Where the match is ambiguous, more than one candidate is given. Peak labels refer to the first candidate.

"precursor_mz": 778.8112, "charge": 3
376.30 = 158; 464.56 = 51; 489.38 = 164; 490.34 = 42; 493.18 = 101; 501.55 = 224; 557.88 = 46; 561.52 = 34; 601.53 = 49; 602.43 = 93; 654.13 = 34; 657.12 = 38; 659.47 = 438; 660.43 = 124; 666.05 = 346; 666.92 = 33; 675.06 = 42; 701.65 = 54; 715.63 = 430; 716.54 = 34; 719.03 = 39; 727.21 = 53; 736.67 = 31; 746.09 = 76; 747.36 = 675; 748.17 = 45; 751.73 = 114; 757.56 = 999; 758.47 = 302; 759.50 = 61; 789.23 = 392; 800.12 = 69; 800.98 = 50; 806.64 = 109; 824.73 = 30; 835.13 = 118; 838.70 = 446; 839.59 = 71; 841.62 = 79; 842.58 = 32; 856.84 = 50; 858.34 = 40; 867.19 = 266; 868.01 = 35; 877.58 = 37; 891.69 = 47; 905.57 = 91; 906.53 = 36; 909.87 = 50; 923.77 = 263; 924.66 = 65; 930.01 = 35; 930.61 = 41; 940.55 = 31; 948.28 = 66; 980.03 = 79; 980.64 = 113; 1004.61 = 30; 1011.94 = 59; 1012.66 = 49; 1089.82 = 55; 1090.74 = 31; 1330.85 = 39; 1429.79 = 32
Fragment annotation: 376.30 y1 | 489.38 y2 | 602.43 y3 | 659.47 y4 | 905.57 y6 | 1004.61 y7 | 501.55 b4++ | 557.88 b5++ | 1330.85 b7 | 666.05 b7++ | 1429.79 b8 | 715.63 b8++ | 789.23 b9++ | 838.70 b10++ | 867.19 b11++ | 923.77 b12++ | 980.03 b13++ | 490.34 y2 M+1 | 660.43 y4 M+1 | 906.53 y6 M+1
Likeliest peptide: (tmt)-K(tmt)LWDISEVM(ox)VGLLK(tmt) (confidence 0.99)
Mods: a TMT 6/10/11-plex tag on the N-terminus, a TMT 6/10/11-plex tag on K1, oxidation on M9 and a TMT 6/10/11-plex tag on K14
Matched intensity: 47%
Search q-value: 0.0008
Protein: Retinol dehydrogenase 14 (RDH14, Q9HBH5)
Organism: Homo sapiens
Neutral mass: 2333.412 Da
Order not fixed by the main ion series: K1-D4, S6-E7

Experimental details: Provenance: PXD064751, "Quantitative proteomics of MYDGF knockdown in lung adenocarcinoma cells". Organism: Homo sapiens. Digestion of the proteins employed trypsin. Tandem mass spectra were obtained on Orbitrap Fusion Lumos by means of CID fragmentation. Expect fragment mass errors of up to 0.5 m/z.